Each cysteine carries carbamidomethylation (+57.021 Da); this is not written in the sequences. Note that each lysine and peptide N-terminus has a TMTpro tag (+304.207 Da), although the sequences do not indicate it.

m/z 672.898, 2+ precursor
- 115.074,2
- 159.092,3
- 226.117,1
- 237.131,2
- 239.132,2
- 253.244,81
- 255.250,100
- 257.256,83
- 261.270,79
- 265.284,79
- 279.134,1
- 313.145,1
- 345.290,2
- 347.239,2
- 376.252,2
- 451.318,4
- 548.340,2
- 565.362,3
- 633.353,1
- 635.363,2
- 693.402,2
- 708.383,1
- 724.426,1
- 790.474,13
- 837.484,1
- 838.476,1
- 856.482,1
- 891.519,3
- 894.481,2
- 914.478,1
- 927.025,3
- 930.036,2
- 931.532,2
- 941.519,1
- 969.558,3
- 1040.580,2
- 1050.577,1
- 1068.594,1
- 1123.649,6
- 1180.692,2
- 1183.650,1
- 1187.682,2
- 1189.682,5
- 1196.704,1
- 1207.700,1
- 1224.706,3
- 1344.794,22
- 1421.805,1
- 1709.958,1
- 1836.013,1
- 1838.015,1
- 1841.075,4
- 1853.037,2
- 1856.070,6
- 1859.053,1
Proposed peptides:
* ASASSSVK | 50%
* ASRAM[Oxidation]GK | 5%
The evidence is split between these peptides.
Assigned peaks for the first candidate: 376.252 b1 | 451.318 y1 | 708.383 b5 | 894.481 b7 | 969.558 y7 | 1344.794 parent

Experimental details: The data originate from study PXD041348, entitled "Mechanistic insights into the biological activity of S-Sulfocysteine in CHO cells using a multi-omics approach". The analysed material came from Cricetulus griseus. The sample: run type: fraction series; strain: CHO-K1 GS; material: cells; extract: tryptic peptides, high pH reversed-phase fraction; fraction: fraction 3. Proteolysis was carried out with trypsin. For these measurements the instrument was timsTOF Pro.